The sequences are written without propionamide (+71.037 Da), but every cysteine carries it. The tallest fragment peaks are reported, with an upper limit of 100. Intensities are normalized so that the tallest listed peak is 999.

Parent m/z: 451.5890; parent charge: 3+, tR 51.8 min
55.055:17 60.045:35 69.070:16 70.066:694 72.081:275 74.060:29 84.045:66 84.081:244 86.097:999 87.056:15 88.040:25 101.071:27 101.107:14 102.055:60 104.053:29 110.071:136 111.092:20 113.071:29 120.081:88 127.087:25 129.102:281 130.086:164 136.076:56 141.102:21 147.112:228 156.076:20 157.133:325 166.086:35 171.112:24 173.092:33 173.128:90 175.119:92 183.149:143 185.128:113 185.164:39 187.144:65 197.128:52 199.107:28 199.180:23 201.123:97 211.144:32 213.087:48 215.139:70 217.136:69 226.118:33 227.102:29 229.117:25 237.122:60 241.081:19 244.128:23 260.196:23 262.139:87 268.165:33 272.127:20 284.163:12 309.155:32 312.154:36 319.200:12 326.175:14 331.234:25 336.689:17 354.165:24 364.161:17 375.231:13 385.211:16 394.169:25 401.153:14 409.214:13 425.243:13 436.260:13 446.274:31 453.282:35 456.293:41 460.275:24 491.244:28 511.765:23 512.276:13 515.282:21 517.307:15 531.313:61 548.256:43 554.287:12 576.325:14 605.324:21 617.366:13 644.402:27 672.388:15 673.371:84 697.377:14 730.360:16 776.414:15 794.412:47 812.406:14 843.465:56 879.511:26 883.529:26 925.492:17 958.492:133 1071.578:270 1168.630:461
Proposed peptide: ALPIDRPNTLDK - 0.99
Mods: none; Formula: C59H101N17O19; Cleavages seen: 6 of 11; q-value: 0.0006; Taxon: Homo sapiens
Explained peaks:
| m/z | ion |
|---|---|
| 147.112 | y1 |
| 74.060 | y1^2 |
| 262.139 | y2 |
| 843.465 | y7 |
| 958.492 | y8 |
| 1071.578 | y9 |
| 1168.630 | y10 |
| 185.128 | b2 |
| 129.102 | y1-18 |
| 130.086 | y1-17 |
| 244.128 | y2-18 |
| 157.133 | a2 |
| 183.149 | int. LP-28 |
| 187.144 | int. TL-28 |
| 197.128 | int. TL-18 |
| 201.123 | int. ID-28 |
| 211.144 | int. LP |
| 215.139 | int. TL |
| 229.117 | int. ID |
| 70.066 | Imm-P |
| 84.081 | Imm-K-17 |
| 86.097 | Imm-L/I |
| 87.056 | Imm-N |
| 88.040 | Imm-D |
| 101.107 | Imm-K |

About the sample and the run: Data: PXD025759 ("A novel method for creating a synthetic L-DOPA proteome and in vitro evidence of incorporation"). Source organism: Homo sapiens. Sample details: strain: SH-SY5Y; material: cell lysate tryptic digest (pooled, untreated cells); treatment: none (unconverted control digest); dose: none. The protease here was trypsin. MS instrument: Q Exactive.